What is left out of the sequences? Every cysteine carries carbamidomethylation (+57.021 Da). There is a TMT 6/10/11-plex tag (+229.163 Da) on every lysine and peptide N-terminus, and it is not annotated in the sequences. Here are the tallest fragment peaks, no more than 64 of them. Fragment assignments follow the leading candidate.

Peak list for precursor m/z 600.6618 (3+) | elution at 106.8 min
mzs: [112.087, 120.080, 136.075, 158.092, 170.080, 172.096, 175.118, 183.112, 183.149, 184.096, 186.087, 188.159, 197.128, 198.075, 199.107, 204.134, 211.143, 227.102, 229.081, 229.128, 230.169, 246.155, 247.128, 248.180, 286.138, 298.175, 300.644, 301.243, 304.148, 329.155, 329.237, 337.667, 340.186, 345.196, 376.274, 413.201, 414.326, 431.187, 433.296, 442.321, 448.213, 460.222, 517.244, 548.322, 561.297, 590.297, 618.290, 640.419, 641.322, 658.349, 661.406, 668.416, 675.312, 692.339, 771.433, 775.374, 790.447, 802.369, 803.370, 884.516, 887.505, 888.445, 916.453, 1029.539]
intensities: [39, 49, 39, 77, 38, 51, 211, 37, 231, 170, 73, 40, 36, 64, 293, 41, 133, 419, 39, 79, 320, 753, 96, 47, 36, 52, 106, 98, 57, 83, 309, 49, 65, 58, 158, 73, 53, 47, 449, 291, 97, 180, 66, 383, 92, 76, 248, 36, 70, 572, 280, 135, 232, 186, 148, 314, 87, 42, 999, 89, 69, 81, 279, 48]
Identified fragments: {"b6": 803.370, "y2": 246.155, "y6": 658.349, "intact tag": 230.169, "a6": 775.374, "b7": 916.453, "b4": 618.290, "b5": 675.312, "int(LP-28)": 183.149, "y1": 175.118, "b2": 460.222, "y7": 771.433, "int(LP)": 211.143, "y4": 448.213, "y5": 561.297, "y8": 884.516, "y2-17": 229.128, "y1-17": 158.092, "a4": 590.297, "int(PLSD)": 413.201, "int(GQ)": 186.087, "y6-17": 641.322, "b3": 517.244, "b1": 345.196, "int(PLS)": 298.175, "b8": 1029.539, "y4-17": 431.187, "immonium R-17": 112.087}
Proposed sequence: DDGTGQLLLPLSDAR
Assignment confidence: near certain
Modified residues: only the fixed ones; Matched intensity: 56%; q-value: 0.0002; Source protein: Plectin (PLEC, Q15149); Location: 4004-4018; Organism: Homo sapiens; Observed mass: 1798.964 Da

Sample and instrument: Sample from Homo sapiens. Recorded for this sample: strain: KKU-213; material: biliary tract cancer cells; extract: whole proteome. The sample was digested using trypsin. The instrument was Q Exactive.